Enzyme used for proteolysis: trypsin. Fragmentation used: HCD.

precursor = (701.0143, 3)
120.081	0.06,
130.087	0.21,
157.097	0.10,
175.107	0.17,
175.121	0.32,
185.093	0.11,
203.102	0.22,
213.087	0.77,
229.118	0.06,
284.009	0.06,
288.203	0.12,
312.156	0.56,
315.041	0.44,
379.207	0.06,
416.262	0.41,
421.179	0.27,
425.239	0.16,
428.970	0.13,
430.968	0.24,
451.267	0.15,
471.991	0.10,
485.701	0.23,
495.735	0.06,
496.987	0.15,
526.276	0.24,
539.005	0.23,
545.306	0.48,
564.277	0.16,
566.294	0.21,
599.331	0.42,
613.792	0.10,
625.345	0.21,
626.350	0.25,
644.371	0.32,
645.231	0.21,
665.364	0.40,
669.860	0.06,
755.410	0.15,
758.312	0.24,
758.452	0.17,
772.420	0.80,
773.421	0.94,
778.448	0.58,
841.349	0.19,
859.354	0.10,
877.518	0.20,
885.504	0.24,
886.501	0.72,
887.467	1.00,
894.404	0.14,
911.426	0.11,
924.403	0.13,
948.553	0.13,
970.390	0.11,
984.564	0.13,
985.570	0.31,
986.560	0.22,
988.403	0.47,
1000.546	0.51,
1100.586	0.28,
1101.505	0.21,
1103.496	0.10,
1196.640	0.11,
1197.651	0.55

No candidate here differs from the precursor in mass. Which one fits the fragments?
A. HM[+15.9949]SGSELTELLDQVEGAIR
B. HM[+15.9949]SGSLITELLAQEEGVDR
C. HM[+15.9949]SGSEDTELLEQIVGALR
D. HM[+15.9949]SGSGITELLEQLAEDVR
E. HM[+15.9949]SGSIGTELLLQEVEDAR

Best fit: A
Tally of matched b and y ions: 13 for A, 1 for B, 5 for C, 1 for D and 1 for E.

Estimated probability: 99%
Explained peaks: 175.121 y1 | 288.203 y2 | 416.262 y4 | 421.179 b8-H2O++ | 485.701 b9-H2O++ | 545.306 y5 | 626.350 y6-H2O | 644.371 y6 | 645.231 b6 | 755.410 y7-NH3 | 758.312 b7 | 772.420 y7 | 841.349 b8-H2O | 859.354 b8 | 887.467 y8 | 924.403 b9-CH4SO | 970.390 b9-H2O | 988.403 b9 | 1000.546 y9 | 1101.505 b10